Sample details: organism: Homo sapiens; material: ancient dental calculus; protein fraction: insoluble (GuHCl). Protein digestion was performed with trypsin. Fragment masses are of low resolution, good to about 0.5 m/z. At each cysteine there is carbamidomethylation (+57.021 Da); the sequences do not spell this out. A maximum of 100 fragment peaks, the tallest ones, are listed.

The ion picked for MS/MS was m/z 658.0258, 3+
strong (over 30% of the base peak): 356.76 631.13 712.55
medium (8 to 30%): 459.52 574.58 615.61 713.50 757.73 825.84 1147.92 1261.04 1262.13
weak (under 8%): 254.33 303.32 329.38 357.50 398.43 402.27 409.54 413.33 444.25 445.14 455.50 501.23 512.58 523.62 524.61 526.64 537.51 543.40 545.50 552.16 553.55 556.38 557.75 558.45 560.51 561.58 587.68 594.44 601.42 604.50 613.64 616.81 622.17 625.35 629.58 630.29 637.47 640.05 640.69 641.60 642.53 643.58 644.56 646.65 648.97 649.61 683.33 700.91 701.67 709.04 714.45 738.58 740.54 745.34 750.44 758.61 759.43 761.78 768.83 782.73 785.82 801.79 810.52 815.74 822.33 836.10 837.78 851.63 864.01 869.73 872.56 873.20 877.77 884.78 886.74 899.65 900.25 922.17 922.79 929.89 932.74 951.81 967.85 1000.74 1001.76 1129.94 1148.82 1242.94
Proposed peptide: SLGASGVWELFIPGVGVGAR (prob. 0.99)
Mods: none
Measured neutral mass: 1971.056 Da
Stretches of unproven order: S1-A4, S5-L10, G14-V15, G16-V17, G18-R20
Fragment assignments: 712.55 y8, 631.13 b12^2, 356.76 y8^2, 1147.92 b11, 574.58 b11^2, 459.52 y5, 1261.04 b12, 713.50 y8 iso1, 757.73 b15^2, 615.61 y7, 825.84 y9, 1262.13 b12 iso1, 1148.82 b11 iso1, 1000.74 b10, 303.32 y3, 329.38 b4, 1001.76 b10 iso1